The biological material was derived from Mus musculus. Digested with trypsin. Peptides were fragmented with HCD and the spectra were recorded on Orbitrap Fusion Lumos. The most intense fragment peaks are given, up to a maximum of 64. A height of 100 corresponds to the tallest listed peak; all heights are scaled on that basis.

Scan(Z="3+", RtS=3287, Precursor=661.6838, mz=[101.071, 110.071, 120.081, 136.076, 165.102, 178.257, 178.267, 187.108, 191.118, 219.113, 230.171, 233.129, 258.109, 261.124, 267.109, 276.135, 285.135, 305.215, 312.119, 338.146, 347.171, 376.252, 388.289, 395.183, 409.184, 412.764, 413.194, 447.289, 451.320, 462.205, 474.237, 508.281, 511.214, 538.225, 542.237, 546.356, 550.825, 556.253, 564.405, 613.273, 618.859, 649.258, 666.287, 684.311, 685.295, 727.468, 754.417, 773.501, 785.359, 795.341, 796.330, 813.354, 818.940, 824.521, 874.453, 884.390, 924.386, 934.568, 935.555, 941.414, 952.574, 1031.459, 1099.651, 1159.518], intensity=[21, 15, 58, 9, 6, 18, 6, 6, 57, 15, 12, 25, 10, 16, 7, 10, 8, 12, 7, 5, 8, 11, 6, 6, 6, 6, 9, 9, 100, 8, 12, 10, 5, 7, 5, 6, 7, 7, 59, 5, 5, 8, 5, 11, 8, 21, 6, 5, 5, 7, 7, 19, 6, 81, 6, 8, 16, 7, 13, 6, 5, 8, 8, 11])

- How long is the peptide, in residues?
  It has 14 residues.

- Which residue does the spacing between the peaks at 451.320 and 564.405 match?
  The distance between the peaks is 113.085, which fits the residue mass of leucine or isoleucine (L/I), 113.084.

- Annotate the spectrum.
  y1 +K(+304.21)	451.320
y2 +I	564.405
y3 +Y	727.468
y4 +P	824.521
y4^2	412.764
y5 +Q	952.574
y6 +F	1099.651
y7^2 +H	618.859
y10^2 +AAE	754.417
y11^2 +E	818.940
b2 +AF	219.113
b3 +Q	347.171
b8	884.390
b9 +F	1031.459
b10 +Q	1159.518
y5-NH3	935.555
y12-NH3^2	874.453
a2	191.118
internal-PY-CO	233.129
internal-QE	258.109
internal-PY	261.124
internal-EH	267.109
internal-FQ	276.135
internal-HF	285.135
internal-AEH	338.146
internal-AAEH	409.184
internal-HFQ	413.194
internal-EHFQ	542.237
imm Q	101.071
imm H	110.071
imm F	120.081
imm Y	136.076
intact tag	305.215

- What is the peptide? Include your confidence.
  AFQEAAEHFQPYIK(+304.21)
ID confidence: 99%

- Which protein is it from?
  Calsequestrin-2 (Casq2, O09161), residues 181 to 194.

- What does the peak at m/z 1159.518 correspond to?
  At m/z 1159.518 the ion is b10, which denotes the first 10 residues (AFQEAAEHFQ), charge 1+.